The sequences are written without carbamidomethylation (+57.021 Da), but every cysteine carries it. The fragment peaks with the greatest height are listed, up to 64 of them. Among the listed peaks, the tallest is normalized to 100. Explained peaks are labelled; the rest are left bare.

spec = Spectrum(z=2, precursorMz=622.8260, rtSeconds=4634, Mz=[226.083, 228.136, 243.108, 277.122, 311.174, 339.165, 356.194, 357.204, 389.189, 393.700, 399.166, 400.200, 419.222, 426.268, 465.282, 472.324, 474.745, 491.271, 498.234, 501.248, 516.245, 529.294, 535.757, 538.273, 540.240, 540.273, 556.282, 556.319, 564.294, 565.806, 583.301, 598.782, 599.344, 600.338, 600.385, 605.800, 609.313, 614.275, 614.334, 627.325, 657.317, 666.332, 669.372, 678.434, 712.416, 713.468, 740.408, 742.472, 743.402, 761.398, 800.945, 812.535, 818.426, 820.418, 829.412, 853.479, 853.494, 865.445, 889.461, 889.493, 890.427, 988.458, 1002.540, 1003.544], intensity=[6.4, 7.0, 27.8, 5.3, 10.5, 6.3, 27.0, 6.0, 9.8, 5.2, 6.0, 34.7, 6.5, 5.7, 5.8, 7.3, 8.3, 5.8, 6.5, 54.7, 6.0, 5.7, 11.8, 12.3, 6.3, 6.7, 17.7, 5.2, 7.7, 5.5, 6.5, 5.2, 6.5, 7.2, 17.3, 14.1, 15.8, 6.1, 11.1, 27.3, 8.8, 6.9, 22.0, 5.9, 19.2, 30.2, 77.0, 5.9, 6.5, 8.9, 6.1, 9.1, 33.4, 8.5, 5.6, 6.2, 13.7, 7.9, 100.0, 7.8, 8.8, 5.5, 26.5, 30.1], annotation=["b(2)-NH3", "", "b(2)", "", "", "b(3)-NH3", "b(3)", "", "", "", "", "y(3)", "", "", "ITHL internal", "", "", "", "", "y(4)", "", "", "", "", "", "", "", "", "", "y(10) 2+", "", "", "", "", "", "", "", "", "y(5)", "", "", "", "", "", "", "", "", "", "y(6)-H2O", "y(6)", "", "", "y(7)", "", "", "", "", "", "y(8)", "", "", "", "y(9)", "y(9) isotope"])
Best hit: NQIAGFITHLM, secure
Modified residues: none
Chemical formula: C56H89N15O15S
Monoisotopic mass: 1243.6383 Da
Matched intensity: 42%
Termini: one end was not made by the enzyme
Order not fixed by the main ion series: H9-M11

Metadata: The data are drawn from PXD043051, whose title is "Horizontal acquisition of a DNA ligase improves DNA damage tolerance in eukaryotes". Source organism: Adineta vaga. Experimental condition: material: whole animal soluble protein extract. Enzyme: trypsin. Acquisition was done on timsTOF Pro.